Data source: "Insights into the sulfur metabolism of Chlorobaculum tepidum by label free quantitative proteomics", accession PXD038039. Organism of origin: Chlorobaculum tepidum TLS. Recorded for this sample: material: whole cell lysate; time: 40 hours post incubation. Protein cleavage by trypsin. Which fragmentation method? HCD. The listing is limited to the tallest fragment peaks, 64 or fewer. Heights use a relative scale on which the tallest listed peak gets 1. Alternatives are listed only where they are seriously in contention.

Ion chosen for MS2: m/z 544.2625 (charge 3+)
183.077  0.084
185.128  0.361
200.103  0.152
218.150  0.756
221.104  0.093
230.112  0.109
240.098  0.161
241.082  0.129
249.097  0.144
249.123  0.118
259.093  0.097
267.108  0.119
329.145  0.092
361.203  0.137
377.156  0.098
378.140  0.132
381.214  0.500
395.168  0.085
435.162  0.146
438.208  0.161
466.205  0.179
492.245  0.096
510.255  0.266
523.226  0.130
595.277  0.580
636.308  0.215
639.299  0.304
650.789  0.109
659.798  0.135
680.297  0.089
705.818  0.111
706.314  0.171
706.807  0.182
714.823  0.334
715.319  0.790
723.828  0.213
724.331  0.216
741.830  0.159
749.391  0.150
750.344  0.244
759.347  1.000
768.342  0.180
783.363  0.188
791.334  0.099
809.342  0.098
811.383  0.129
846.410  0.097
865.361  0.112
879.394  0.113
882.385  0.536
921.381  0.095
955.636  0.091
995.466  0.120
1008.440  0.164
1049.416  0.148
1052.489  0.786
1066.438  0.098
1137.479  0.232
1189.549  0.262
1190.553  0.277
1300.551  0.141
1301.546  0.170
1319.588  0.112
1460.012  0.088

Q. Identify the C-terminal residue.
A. The residue is lysine (K).

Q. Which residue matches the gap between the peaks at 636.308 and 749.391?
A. Peak-to-peak difference 113.083; matches leucine or isoleucine (L/I), residue mass 113.084.

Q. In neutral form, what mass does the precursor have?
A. 1629.766 Da, i.e. (m/z − 1.00728) × 3.

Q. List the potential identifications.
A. LAQEHGLNEEEYAK
Posterior probability: 0.99

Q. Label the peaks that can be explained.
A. 185.128 -> b(2); 200.103 -> internal-AQ; 218.150 -> y(2); 241.082 -> internal-EE-18; 249.097 -> internal-EH-18; 259.093 -> internal-EE; 267.108 -> internal-EH; 329.145 -> internal-AQE; 377.156 -> internal-QEH-18; 381.214 -> y(3); 395.168 -> internal-QEH; 466.205 -> internal-AQEH; 492.245 -> y(4)-18; 510.255 -> y(4); 595.277 -> y(10)^2+; 636.308 -> b(6); 639.299 -> y(5); 650.789 -> y(11)-18^2+; 659.798 -> y(11)^2+; 714.823 -> y(12)-18^2+; 715.319 -> y(12)-17^2+; 723.828 -> y(12)^2+; 724.331 -> y(12)^2+ 13C; 749.391 -> b(7); 759.347 -> y(13)^2+; 768.342 -> y(6); 846.410 -> b(8)-17; 865.361 -> y(7)-17; 882.385 -> y(7); 995.466 -> y(8); 1052.489 -> y(9); 1189.549 -> y(10); 1190.553 -> y(10) 13C